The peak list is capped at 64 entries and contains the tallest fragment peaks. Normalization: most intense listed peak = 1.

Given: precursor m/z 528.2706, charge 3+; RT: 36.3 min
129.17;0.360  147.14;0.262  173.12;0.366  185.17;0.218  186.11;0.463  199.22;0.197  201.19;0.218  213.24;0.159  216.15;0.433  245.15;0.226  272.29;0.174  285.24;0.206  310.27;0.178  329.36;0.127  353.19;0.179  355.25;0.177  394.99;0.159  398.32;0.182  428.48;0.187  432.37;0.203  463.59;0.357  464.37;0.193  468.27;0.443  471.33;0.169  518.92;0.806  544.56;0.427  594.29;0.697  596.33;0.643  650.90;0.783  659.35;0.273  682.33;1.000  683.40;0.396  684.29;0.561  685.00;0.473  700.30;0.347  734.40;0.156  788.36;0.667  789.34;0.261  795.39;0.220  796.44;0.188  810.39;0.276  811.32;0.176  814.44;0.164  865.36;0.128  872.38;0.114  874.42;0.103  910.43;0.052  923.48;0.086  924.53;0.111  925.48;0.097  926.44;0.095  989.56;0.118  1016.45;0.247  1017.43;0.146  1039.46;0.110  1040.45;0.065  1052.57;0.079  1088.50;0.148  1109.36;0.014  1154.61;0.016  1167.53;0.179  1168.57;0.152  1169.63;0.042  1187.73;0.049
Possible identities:
- KSQSIDEIDVGTYK (prob. 99%)
PTMs: none
Chemical formula: C68H111N17O26
Intensity explained: 37%
Measured neutral mass: 1581.790 Da
Order not fixed by the main ion series: K1-S2, Q3-I5, G11-T12
Peak identities:
- 129.17: y1-H2O
- 147.14: y1
- 216.15: b2
- 310.27: y2
- 394.99: b7²⁺
- 398.32: y7²⁺
- 468.27: y4
- 659.35: b6
- 682.33: y6
- 683.40: y6+i
- 684.29: y12²⁺
- 788.36: b7
- 789.34: b7+i
- 795.39: y7
- 924.53: y8
- 1016.45: b9
- 1017.43: b9+i
- 1039.46: y9
- 1040.45: y9+i
- 1154.61: b11-H2O

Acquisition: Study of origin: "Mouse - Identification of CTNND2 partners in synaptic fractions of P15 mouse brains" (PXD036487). Sampled organism(s): Mus musculus. Conditions of this sample: strain: Swiss; material: brain synaptic membrane fraction; time: postnatal day 15. Proteins were digested with trypsin. Acquisition: HCD on Orbitrap Fusion. The fragment scans are low resolution (about ±0.5 m/z).